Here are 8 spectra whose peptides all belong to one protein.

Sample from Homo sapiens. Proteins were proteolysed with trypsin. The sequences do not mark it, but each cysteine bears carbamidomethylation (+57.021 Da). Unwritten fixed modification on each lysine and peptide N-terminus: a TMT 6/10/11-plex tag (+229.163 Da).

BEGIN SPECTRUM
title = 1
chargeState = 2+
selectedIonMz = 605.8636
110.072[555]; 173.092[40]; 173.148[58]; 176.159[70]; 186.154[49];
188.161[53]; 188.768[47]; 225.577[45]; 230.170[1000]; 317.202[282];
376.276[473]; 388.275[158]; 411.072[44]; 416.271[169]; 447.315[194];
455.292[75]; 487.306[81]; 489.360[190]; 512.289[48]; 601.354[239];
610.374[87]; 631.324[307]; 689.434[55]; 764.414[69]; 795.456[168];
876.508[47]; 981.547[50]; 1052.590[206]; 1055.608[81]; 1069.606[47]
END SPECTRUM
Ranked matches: {"SVANYAK": "99%"}
Peak annotations:
376.276	y1
447.315	y2
610.374	y3
795.456	y5
317.202	b1
416.271	b2
487.306	b3
601.354	b4
764.414	b5
388.275	a2
230.170	cleaved tag

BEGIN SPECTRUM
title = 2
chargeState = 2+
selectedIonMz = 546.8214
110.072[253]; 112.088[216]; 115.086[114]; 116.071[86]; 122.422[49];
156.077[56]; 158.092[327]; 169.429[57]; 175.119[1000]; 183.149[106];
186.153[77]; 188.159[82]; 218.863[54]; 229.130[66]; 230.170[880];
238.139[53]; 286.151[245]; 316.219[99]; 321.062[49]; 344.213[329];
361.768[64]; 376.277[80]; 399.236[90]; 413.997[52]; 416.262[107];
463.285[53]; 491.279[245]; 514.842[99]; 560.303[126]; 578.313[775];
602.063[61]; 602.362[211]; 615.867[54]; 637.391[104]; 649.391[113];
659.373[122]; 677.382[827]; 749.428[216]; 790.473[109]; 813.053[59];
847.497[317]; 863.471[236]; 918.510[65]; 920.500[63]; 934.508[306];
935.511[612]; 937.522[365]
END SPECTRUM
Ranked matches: {"NFSVIGAR": "99%"}
Peak annotations:
175.119	y1
416.262	y4
602.362	y6
749.428	y7
344.213	b1
491.279	b2
578.313	b3
677.382	b4
790.473	b5
847.497	b6
158.092	y1-NH3
229.130	y2-NH3
286.151	y3-NH3
399.236	y4-NH3
560.303	b3-H2O
659.373	b4-H2O
316.219	a1
463.285	a2
649.391	a4
112.088	imm R-NH3
230.170	cleaved tag

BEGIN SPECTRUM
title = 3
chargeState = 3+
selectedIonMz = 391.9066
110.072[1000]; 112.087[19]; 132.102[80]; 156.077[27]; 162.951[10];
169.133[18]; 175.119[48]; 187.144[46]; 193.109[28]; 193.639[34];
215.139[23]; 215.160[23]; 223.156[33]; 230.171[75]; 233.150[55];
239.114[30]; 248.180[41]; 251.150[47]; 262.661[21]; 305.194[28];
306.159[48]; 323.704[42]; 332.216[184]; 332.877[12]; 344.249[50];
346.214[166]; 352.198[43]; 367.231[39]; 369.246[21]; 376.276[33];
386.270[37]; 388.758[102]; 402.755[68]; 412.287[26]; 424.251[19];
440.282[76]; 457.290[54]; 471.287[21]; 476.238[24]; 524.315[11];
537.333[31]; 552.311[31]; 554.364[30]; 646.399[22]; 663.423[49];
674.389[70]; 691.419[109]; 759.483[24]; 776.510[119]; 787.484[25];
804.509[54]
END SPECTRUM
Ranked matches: {"RAPHLHTL": "99%"}
Peak annotations:
132.102	y1
233.150	y2
386.270	b1
193.639	b1++
554.364	b3
691.419	b4
346.214	b4++
804.509	b5
402.755	b5++
471.287	b6++
215.139	y2-H2O
352.198	y3-H2O
440.282	b2-NH3
537.333	b3-NH3
674.389	b4-NH3
787.484	b5-NH3
663.423	a4
776.510	a5
223.156	int HL-CO
239.114	int HT
251.150	int HL
306.159	int APH
110.072	imm H
112.087	imm R-NH3
230.171	cleaved tag

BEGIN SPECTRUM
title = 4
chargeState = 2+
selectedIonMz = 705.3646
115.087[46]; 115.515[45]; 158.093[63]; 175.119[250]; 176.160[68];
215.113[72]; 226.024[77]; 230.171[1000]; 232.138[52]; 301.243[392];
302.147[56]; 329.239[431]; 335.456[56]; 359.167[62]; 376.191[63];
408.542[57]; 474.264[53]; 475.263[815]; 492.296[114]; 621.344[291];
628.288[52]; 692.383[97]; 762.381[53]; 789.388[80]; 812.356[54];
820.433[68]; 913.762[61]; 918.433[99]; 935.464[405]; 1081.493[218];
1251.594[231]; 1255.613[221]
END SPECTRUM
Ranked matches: {"VYEAQDVGSGR": "99%"}
Peak annotations:
175.119	y1
232.138	y2
376.191	y4
475.263	y5
789.388	y8
918.433	y9
1081.493	y10
329.239	b1
492.296	b2
621.344	b3
692.383	b4
820.433	b5
935.464	b6
158.093	y1-NH3
215.113	y2-NH3
302.147	y3-NH3
359.167	y4-NH3
301.243	a1
230.171	cleaved tag

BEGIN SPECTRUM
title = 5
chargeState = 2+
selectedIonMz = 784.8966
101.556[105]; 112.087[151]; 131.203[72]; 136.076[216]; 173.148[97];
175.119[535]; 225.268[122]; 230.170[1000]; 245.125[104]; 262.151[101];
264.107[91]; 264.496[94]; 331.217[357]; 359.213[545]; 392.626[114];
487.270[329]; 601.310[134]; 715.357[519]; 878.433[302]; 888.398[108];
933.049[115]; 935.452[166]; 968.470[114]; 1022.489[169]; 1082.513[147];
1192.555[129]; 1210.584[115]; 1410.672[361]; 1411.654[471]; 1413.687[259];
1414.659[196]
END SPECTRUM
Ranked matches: {"EQNGGYGSATLSR": "99%"}
Peak annotations:
175.119	y1
262.151	y2
968.470	y10
1082.513	y11
1210.584	y12
359.213	b1
487.270	b2
601.310	b3
715.357	b5
878.433	b6
935.452	b7
1022.489	b8
245.125	y2-NH3
1192.555	y12-H2O
331.217	a1
112.087	imm R-NH3
136.076	imm Y
230.170	cleaved tag

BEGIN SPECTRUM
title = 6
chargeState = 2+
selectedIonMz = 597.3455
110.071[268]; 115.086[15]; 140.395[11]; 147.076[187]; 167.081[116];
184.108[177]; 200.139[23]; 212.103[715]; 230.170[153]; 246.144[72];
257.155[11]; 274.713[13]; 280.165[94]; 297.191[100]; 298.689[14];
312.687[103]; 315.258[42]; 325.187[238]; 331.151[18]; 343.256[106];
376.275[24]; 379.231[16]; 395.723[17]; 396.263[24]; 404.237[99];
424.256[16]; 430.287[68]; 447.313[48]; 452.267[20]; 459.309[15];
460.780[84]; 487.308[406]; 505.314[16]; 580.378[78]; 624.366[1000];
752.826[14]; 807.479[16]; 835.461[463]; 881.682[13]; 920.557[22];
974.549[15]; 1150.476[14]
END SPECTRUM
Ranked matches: {"LSGHPNIVQ": "99%"}
Peak annotations:
147.076	y1
246.144	y2
343.256	b1
430.287	b2
487.308	b3
624.366	b4
312.687	b4++
835.461	b6
315.258	a1
459.309	a3
184.108	int PN-CO
212.103	int PN
325.187	int PNI
424.256	int PNIV
110.071	imm H
230.170	cleaved tag

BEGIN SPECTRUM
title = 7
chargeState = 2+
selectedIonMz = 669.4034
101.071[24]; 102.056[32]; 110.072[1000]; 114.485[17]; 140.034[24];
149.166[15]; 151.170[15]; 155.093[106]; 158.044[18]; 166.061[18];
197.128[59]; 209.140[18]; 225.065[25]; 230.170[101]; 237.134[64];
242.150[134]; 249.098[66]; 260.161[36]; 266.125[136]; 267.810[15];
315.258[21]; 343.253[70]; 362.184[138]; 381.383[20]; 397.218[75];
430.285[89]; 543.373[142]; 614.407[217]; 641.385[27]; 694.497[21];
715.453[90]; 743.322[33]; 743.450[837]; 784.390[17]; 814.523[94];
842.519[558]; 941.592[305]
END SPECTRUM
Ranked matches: {"LSIAEVVHQL": "99%"}
Peak annotations:
260.161	y2
397.218	y3
343.253	b1
430.285	b2
543.373	b3
614.407	b4
743.450	b5
842.519	b6
941.592	b7
242.150	y2-H2O
315.258	a1
715.453	a5
814.523	a6
209.140	int VH-CO
237.134	int VH
266.125	int HQ
101.071	imm Q
102.056	imm E
110.072	imm H
230.170	cleaved tag

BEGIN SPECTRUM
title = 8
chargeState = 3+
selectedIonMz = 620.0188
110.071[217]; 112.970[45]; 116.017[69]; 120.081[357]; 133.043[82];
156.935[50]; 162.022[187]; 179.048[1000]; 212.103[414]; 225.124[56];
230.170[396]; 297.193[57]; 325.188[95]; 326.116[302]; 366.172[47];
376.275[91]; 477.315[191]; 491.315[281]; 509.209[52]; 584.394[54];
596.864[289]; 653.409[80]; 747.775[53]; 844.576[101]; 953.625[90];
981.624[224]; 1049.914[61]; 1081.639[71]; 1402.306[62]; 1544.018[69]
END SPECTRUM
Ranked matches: {"KLSGHPNIVQFC": "99%"}
Peak annotations:
179.048	y1
326.116	y2
981.624	b5
491.315	b5++
596.864	b7++
653.409	b8++
953.625	a5
212.103	int PN
325.188	int PNI
110.071	imm H
120.081	imm F
133.043	imm C(cam)
230.170	cleaved tag

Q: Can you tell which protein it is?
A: Cyclin-G-associated kinase (GAK, O14976).

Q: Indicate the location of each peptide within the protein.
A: VYEAQDVGSGR (54-64), KLSGHPNIVQFC (91-102), LSGHPNIVQ (92-100), LSIAEVVHQL (304-313), EQNGGYGSATLSR (333-345), SVANYAK (399-405), RAPHLHTL (478-485), NFSVIGAR (1152-1159).

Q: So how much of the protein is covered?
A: They cover 5% of the protein, 69 of its 1311 residues.